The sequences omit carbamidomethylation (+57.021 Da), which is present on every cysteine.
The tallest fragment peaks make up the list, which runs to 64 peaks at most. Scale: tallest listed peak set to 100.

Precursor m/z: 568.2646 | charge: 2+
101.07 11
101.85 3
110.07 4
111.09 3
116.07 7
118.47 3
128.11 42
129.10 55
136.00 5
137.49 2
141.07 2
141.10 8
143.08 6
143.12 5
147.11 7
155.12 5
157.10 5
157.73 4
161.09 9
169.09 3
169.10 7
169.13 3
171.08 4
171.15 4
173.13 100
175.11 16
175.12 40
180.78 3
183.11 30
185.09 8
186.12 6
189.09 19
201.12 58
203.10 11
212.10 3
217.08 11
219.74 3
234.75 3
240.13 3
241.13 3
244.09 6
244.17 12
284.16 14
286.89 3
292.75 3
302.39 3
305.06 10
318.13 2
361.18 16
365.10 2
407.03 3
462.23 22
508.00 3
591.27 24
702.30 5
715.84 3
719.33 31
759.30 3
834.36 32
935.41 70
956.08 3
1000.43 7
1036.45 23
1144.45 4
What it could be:
1. VTTDQETGER: very strong
Modified residues: none | Formula: C44H74N14O21 | Error: -0.6 ppm | Share of listed intensity explained: 67% | Bond coverage: 8 of 9 | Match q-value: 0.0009 | Source protein: DNA replication licensing factor MCM3 (Mcm3, P25206) | Location: 382-391 | Observed mass: 1134.515 Da | Termini: one end was not made by the enzyme
Peaks accounted for:
101.07 11 imm(Q)
101.85 3 none
110.07 4 none
111.09 3 none
116.07 7 none
118.47 3 none
128.11 42 none
129.10 55 none
136.00 5 none
137.49 2 none
141.07 2 none
141.10 8 none
143.08 6 none
143.12 5 none
147.11 7 none
155.12 5 none
157.10 5 none
157.73 4 none
161.09 9 none
169.09 3 none
169.10 7 none
169.13 3 none
171.08 4 none
171.15 4 none
173.13 100 a2
175.11 16 internal TT-28
175.12 40 y1
180.78 3 none
183.11 30 b2-18
185.09 8 internal TT-18
186.12 6 none
189.09 19 internal TD-28
201.12 58 b2
203.10 11 internal TT
212.10 3 none
217.08 11 internal TD
219.74 3 none
234.75 3 none
240.13 3 none
241.13 3 none
244.09 6 internal DQ
244.17 12 none
284.16 14 b3-18
286.89 3 none
292.75 3 none
302.39 3 none
305.06 10 none
318.13 2 internal TTD
361.18 16 y3
365.10 2 none
407.03 3 none
462.23 22 y4
508.00 3 none
591.27 24 y5
702.30 5 y6-17
715.84 3 none
719.33 31 y6
759.30 3 none
834.36 32 y7
935.41 70 y8
956.08 3 none
1000.43 7 none
1036.45 23 y9
1144.45 4 none

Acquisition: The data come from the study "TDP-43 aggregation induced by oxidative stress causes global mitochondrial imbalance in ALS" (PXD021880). The analysed material came from Mus musculus. Digestion: trypsin. Measured on Q Exactive HF. Fragment m/z values are singly charged equivalents where a charge could be assigned, and as recorded otherwise.